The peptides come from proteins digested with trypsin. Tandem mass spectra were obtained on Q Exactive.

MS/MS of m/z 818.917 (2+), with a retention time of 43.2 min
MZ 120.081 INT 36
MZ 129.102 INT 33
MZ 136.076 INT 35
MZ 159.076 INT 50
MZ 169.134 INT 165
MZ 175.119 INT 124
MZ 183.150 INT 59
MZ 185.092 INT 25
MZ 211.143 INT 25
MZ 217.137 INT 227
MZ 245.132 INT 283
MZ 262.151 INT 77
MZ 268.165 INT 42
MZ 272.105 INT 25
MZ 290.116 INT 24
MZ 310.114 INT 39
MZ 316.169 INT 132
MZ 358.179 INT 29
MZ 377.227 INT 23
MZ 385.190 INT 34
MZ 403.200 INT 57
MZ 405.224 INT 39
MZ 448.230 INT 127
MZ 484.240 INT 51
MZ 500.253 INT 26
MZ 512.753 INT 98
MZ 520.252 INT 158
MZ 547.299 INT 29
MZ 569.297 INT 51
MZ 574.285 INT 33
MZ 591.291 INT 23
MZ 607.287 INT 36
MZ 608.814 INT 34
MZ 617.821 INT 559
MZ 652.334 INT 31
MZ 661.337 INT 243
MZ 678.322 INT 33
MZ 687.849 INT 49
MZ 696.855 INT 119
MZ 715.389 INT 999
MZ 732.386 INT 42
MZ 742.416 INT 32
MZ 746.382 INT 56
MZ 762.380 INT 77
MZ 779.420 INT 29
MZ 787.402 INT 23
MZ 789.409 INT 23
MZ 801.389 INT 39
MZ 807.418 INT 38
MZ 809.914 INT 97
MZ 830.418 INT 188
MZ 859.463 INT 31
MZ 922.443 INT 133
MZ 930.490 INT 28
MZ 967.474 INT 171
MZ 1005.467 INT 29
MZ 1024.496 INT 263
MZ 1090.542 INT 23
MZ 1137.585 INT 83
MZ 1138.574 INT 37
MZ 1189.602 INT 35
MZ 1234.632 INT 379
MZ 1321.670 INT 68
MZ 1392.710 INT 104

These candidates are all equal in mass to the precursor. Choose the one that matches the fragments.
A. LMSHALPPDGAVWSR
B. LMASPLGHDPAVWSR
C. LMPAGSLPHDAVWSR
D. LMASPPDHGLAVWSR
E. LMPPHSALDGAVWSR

B; LMASPLGHDPAVWSR. Count the b and y ions that match: 10 for A, 27 for B, 12 for C, 19 for D and 10 for E.

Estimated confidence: 99%
Identified fragments: 715.389 (y(6)); 617.821 (y(11) 2+); 1234.632 (y(11)); 245.132 (b(2)); 1024.496 (y(9)); 661.337 (y(12) 2+); 217.137 (a(2)); 830.418 (y(7)); 967.474 (y(8)); 520.252 (int. PLGHD); 922.443 (b(9)); 316.169 (b(3)); 448.230 (y(3)); 175.119 (y(1)); 696.855 (y(13) 2+); 1392.710 (y(13)); 512.753 (y(9) 2+); 809.914 (p-H2O 2+); 1137.585 (y(10)); 762.380 (y(14) 2+); 262.151 (y(2)); 1321.670 (y(12)); 183.150 (int. PL-CO); 403.200 (b(4)); 569.297 (y(10) 2+); 484.240 (y(8) 2+); 159.076 (int. AS); 687.849 (y(13)-H2O 2+); 268.165 (int. PLG); 405.224 (int. PLGH); 310.114 (int. GHD); 807.418 (b(8)); 1189.602 (b(12)); 385.190 (b(4)-H2O); 608.814 (y(11)-H2O 2+); 652.334 (y(12)-H2O 2+); 779.420 (a(8)); 547.299 (y(4)); 500.253 (b(5)); 211.143 (int. PL); 185.092 (int. SP); 272.105 (int. MAS-H2O); 290.116 (int. MAS); 789.409 (b(8)-H2O); 1090.542 (b(11))